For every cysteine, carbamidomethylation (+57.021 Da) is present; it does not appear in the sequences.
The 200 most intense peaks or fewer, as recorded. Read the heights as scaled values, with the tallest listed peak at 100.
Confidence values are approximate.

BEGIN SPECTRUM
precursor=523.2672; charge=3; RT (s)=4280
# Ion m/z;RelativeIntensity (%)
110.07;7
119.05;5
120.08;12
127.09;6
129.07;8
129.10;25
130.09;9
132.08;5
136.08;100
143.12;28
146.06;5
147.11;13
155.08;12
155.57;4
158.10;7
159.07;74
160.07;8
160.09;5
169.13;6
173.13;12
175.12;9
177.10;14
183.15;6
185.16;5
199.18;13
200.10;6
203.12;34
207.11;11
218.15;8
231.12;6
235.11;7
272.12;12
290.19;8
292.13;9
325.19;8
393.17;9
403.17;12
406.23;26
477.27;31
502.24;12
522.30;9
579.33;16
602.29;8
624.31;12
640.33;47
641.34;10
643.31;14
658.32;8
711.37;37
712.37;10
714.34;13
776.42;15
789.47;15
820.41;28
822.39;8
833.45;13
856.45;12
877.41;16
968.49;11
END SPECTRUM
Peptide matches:
  MVGDVVGAQAYASTAK: 99%
Formula: C67H110N18O23S
Precursor error: +5.5 ppm
Matched intensity: 49%
Bonds covered: 10 of 15
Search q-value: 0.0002
Source protein: Interferon-induced transmembrane protein 2 (Ifitm2, Q99J93)
Residues: 88-103
Neutral mass: 1566.780 Da
Fragment annotation: 136.08 [Y immonium], 640.33 [y6], 711.37 [y7], 203.12 [a2], 477.27 [y5], 406.23 [y4], 129.10 [y1-H2O], 147.11 [y1], 403.17 [b4], 502.24 [b5], 272.12 [int(VGD)], 207.11 [int(AY-CO)], 641.34 [y6 isotope], 712.37 [y7 isotope], 130.09 [y1-NH3], 658.32 [b7], 129.07 [int(GA)], 822.39 [y8-NH3], 218.15 [y2], 235.11 [int(AY)], 231.12 [b2], 200.10 [int(AQ)]

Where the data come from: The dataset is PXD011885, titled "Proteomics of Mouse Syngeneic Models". This one is from Mus musculus. The sample: strain: F9; tumor type: teratocarcinoma; extract: membrane-enriched fraction. Digestion protease: trypsin. Instrument: Q Exactive, HCD.